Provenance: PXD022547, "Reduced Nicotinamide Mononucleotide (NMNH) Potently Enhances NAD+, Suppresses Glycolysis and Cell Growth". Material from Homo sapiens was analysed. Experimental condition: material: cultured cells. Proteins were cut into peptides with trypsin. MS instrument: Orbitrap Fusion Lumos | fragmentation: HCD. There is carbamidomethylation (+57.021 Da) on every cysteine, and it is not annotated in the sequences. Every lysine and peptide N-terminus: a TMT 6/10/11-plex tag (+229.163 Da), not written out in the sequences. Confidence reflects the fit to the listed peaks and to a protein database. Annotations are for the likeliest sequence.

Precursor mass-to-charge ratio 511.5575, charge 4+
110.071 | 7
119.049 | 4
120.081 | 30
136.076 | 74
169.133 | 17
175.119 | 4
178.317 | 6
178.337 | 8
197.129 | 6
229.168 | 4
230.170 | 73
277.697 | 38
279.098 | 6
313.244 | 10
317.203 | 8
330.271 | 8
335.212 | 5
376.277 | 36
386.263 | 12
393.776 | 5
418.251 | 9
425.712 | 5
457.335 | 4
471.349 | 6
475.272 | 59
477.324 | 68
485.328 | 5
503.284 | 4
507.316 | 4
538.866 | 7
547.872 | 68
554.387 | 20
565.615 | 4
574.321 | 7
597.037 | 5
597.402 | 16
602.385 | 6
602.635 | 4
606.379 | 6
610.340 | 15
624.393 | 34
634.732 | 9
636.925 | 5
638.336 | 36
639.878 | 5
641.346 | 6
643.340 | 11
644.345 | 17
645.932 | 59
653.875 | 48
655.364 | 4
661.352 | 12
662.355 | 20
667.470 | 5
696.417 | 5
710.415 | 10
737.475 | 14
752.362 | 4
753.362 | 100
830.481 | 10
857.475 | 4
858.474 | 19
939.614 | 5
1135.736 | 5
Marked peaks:
376.277	y1
477.324	y2
624.393	y3
737.475	y4
547.872	y5(2+)
597.402	y6(2+)
645.932	y7(2+)
317.203	b1
418.251	b2
475.272	b3
638.336	b4
753.362	b5
653.875	b8(2+)
710.415	b9(2+)
606.379	y3-18
538.866	y5-18(2+)
636.925	y7-18(2+)
610.340	a4
169.133	internal PV-28
197.129	internal PV
279.098	internal YD
457.335	internal VK
471.349	internal KL
554.387	internal PVK
667.470	internal PVKL
120.081	imm F
136.076	imm Y
230.170	whole tag
ID: STGYDPVKLFTK
Chance of being right: 0.99
Theoretical neutral mass: 2042.2021 Da
Precursor error: -0.6 ppm
Backbone bonds with an ion: 11 of 11
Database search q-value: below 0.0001
Protein: SUMO-activating enzyme subunit 2 (UBA2, Q9UBT2)
Protein positions: 246-257
Precursor neutral mass: 2042.201 Da